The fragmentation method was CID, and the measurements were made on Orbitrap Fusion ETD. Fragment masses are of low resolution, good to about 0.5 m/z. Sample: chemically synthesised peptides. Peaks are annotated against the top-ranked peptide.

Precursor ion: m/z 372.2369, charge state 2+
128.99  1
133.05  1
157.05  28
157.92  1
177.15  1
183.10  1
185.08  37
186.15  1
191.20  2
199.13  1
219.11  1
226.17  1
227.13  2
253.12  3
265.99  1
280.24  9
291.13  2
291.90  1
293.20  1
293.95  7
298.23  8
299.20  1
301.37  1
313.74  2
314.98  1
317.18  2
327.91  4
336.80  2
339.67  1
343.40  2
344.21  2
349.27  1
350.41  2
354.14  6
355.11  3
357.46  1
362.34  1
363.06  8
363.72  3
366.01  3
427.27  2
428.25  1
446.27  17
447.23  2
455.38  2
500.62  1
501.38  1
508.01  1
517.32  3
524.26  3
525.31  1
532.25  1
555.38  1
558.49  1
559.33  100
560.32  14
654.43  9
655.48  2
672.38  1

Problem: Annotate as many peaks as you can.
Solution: 157.05 = a(2); 185.08 = b(2); 280.24 = b(3)-H2O; 298.23 = b(3); 317.18 = y(3); 336.80 = y(6)++; 363.06 = prec-H2O++; 427.27 = b(4); 446.27 = y(4); 447.23 = y(4) M+1; 559.33 = y(5); 560.32 = y(5) M+1; 654.43 = b(6); 655.48 = b(6) M+1

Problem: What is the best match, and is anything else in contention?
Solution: ALLEKVA - 99%

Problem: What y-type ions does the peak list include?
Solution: y3, y4, y5 and y6.

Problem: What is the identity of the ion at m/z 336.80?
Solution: mz=336.80; ion=y(6)++; description=the last 6 residues (LLEKVA), charge 2+